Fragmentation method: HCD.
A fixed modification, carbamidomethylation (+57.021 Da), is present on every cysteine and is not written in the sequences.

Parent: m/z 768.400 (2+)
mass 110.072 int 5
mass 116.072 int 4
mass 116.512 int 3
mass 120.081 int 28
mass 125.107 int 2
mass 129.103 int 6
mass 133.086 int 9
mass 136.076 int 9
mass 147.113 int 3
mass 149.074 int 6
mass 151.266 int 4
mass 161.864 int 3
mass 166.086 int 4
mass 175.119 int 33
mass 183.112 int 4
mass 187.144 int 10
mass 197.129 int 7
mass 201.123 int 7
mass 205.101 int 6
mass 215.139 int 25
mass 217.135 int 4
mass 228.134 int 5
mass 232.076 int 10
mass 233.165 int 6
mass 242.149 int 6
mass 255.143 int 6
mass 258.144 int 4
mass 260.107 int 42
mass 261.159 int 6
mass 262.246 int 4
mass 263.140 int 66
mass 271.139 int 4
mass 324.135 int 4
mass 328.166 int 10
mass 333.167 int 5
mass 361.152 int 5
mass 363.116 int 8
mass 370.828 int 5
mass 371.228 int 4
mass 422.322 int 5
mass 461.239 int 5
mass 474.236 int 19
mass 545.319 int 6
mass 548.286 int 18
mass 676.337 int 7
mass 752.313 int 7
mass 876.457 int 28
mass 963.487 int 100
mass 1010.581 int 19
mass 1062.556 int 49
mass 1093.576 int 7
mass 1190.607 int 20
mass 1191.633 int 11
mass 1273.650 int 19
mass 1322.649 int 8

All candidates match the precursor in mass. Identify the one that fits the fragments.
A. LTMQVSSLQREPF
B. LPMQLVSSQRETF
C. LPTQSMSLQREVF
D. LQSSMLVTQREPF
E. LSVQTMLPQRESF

A, that is, LTMQVSSLQREPF.

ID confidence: secure
Fragment assignments: 963.487 is y8, 263.140 is y2, 1062.556 is y9, 260.107 is internal MQ, 120.081 is immonium F, 876.457 is y7, 215.139 is b2, 1190.607 is y10, 474.236 is b4, 1273.650 is b11, 548.286 is y4, 187.144 is a2, 328.166 is b3-H2O, 676.337 is y5, 197.129 is b2-H2O, 201.123 is internal SL, 242.149 is internal LQ, 228.134 is internal QV, 361.152 is internal TMQ, 183.112 is internal SL-H2O, 166.086 is y1